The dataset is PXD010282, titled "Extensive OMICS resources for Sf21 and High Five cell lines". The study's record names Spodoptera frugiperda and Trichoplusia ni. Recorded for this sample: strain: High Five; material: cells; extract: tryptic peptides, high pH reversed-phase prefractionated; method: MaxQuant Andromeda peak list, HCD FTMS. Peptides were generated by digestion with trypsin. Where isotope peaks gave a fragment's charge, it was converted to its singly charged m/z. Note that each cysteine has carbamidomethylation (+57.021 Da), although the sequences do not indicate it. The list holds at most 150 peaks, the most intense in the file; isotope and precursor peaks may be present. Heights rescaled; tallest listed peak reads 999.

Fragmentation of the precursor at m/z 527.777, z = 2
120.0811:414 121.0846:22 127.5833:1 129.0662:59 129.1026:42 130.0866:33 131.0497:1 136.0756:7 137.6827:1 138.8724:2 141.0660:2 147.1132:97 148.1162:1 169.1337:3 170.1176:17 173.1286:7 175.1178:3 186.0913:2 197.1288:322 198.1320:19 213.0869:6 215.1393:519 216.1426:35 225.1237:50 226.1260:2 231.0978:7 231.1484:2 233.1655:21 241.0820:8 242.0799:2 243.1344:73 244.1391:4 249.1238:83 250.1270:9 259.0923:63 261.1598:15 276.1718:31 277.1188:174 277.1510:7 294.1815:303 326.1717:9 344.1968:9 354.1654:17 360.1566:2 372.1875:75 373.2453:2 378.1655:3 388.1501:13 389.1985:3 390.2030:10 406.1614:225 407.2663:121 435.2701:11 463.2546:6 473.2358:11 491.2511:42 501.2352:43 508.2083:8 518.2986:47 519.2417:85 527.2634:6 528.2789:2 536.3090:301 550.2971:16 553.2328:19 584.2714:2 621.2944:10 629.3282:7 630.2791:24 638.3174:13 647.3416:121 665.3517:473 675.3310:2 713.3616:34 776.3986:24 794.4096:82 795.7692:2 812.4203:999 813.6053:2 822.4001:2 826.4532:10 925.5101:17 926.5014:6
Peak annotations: 147.1132 y1; 294.1815 y2; 407.2663 y3; 536.3090 y4; 665.3517 y5; 812.4203 y6; 925.5101 y7; 463.2546 y7^2; 243.1344 b2; 390.2030 b3; 519.2417 b4; 129.1026 y1-H2O; 130.0866 y1-NH3; 276.1718 y2-H2O; 518.2986 y4-H2O; 647.3416 y5-H2O; 794.4096 y6-H2O; 225.1237 b2-H2O; 501.2352 b4-H2O; 630.2791 b5-H2O; 215.1393 a2; 491.2511 a4; 231.0978 int(EE-CO); 233.1655 int(IF-CO); 241.0820 int(EE-H2O); 249.1238 int(FE-CO); 259.0923 int(EE); 261.1598 int(IF); 277.1188 int(FE); 388.1501 int(FEE-H2O); 406.1614 int(FEE); 120.0811 imm F; 121.0846 imm F+i; 148.1162 y1+i; 216.1426 a2+i; 226.1260 b2-H2O+i; 244.1391 b2+i; 250.1270 int(FE-CO)+i
Hits:
1. EIFEEIFK: confident, 99%
Mods: none; Monoisotopic mass: 1053.5383 Da; Matched intensity: 86%; Organism: Trichoplusia ni; Order not shown by the fragments: none